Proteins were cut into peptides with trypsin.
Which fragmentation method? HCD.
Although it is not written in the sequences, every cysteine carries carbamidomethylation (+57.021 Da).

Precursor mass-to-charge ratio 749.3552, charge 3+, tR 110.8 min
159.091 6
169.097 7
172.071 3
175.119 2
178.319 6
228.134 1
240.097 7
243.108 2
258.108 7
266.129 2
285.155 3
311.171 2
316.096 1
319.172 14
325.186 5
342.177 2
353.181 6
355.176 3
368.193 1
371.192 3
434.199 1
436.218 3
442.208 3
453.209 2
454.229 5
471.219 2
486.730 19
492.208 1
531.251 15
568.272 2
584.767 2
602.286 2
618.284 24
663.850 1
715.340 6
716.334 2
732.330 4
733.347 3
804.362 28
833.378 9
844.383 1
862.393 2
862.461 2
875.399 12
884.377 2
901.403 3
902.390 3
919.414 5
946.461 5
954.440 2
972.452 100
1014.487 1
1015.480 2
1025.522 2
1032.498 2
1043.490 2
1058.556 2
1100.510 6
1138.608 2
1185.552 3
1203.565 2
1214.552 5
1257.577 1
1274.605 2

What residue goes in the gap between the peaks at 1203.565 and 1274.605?
The spacing of 71.040 matches alanine (A), whose residue mass is 71.037.

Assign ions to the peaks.
| m/z | ion |
|---|---|
| 175.119 | y1 +R |
| 319.172 | y3 +GS |
| 434.199 | y4 +D |
| 531.251 | y5 +P |
| 266.129 | y5++ |
| 618.284 | y6 +S |
| 804.362 | y7 +W |
| 875.399 | y8 +A |
| 972.452 | y9 +P |
| 486.730 | y9++ |
| 1043.490 | y10 +A |
| 1100.510 | y11 +G |
| 1214.552 | y12 +N |
| 258.108 | b2 +EQ |
| 371.192 | b3 +I |
| 733.347 | b6 +TNF |
| 862.393 | b7 +E |
| 919.414 | b8 +G |
| 1032.498 | b9 +L |
| 1203.565 | b11 +NG |
| 1274.605 | b12 +A |
| 954.440 | y9-H2O |
| 240.097 | b2-H2O |
| 353.181 | b3-H2O |
| 454.229 | b4-H2O |
| 568.272 | b5-H2O |
| 715.340 | b6-H2O |
| 844.383 | b7-H2O |
| 901.403 | b8-H2O |
| 902.390 | b8-NH3 |
| 1014.487 | b9-H2O |
| 1015.480 | b9-NH3 |
| 1185.552 | b11-H2O |
| 1257.577 | b12-NH3 |
| 169.097 | int. AP |
| 172.071 | int. NG |
| 228.134 | int. LN |
| 243.108 | int. NGA |
| 285.155 | int. GLN |
| 342.177 | int. GLNG |
| 355.176 | int. PAW |
| 442.208 | int. PAWS |
| 492.208 | int. TNFE |
| 159.091 | Imm-W |

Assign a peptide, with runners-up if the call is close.
EQITNFEGLNGAPAWSPDGSR
Assignment confidence: confident, 99%

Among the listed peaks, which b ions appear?
b2, b3, b6, b7, b8, b9, b11 and b12.

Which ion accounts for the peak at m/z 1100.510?
m/z 1100.510, ion y11, the last 11 residues (GAPAWSPDGSR), charge 1+.

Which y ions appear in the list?
y1, y3, y4, y5, y6, y7, y8, y9, y10, y11 and y12.

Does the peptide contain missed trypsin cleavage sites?
No.